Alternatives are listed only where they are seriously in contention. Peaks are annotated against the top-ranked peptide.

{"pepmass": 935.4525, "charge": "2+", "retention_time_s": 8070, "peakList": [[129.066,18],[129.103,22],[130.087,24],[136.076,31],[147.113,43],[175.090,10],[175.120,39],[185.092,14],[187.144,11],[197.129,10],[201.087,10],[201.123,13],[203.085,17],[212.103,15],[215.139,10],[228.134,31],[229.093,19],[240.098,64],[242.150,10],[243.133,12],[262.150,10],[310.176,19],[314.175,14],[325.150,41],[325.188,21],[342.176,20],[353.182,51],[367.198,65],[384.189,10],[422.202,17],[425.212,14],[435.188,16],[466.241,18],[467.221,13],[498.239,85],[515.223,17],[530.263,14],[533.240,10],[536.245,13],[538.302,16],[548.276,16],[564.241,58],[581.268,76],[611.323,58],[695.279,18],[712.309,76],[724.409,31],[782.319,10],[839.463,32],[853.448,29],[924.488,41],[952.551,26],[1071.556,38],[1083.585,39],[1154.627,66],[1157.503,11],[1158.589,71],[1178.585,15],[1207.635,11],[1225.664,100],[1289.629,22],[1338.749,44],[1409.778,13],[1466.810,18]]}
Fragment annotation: 129.103 [y1-H2O], 130.087 [y1-NH3], 136.076 [imm Y], 147.113 [y1], 201.087 [internal AE], 212.103 [a2], 215.139 [internal EI-CO], 228.134 [internal LN], 229.093 [internal NN], 240.098 [b2], 242.150 [internal QL], 243.133 [internal EI], 310.176 [y2], 325.188 [a3], 342.176 [internal LNN], 353.182 [b3], 367.198 [y3], 435.188 [internal SFAE], 467.221 [b4], 498.239 [y4], 564.241 [b5-NH3], 581.268 [b5], 611.323 [y5], 695.279 [b6-NH3], 712.309 [b6], 724.409 [y6], 782.319 [b7-NH3], 853.448 [y7], 924.488 [y8], 1071.556 [y9], 1158.589 [y10], 1289.629 [y11]
Ranking:
1) [Gln->pyro-Glu]-QQLNNMSFAEIIMGYK	very strong
Molecular formula: C83H128N20O25S2
Monoisotopic mass: 1868.8801 Da
Precursor error: +5.5 ppm
Matched intensity: 61%

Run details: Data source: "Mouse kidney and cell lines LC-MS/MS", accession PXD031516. Taxonomy: Mus musculus. The protease used was trypsin. Fragmentation technique: HCD.